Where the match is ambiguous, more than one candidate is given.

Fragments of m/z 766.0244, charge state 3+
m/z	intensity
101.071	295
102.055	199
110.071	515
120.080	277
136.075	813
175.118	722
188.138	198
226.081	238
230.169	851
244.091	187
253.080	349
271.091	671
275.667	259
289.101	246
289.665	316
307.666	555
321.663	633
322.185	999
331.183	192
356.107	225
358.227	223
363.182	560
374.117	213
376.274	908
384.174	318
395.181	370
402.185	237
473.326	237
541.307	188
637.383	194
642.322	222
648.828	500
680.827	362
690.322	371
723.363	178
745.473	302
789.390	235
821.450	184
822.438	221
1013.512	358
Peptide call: [+229.1629]-QM[+15.9949]HM[+15.9949]IGEEEESEIFGLR (0.90)
Chemical formula: C94[13C]4H155N24[15N]O34S2
Calculated monoisotopic mass: 2295.0714 Da
Precursor error: -8.7 ppm
Matched intensity: 30%
Bond coverage: 5 of 16
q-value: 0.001
Source protein: Ribosomal oxygenase 2 (Riox2, Q8CD15)
Position in protein: 402-418
Taxon: Mus musculus
Measured neutral mass: 2295.051 Da
Ions assigned:
| m/z | ion |
|---|---|
| 175.118 | y1 |
| 821.450 | y7 |
| 358.227 | b1 |
| 642.322 | b3 |
| 321.663 | b3 2+ |
| 395.181 | b4 2+ |
| 101.071 | imm Q |
| 102.055 | imm E |
| 110.071 | imm H |
| 120.080 | imm F |
| 230.169 | tag ion |

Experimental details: Sample source (organism): Mus musculus. Sample details: material: CD4+ T cell blasts; extract: streptavidin affinity purification; mixed: p110δ-AviTag vs control pull-down, unstimulated vs TCR-stimulated. Proteins were proteolysed with trypsin. MS2 spectra: HCD, acquired on Q Exactive Plus.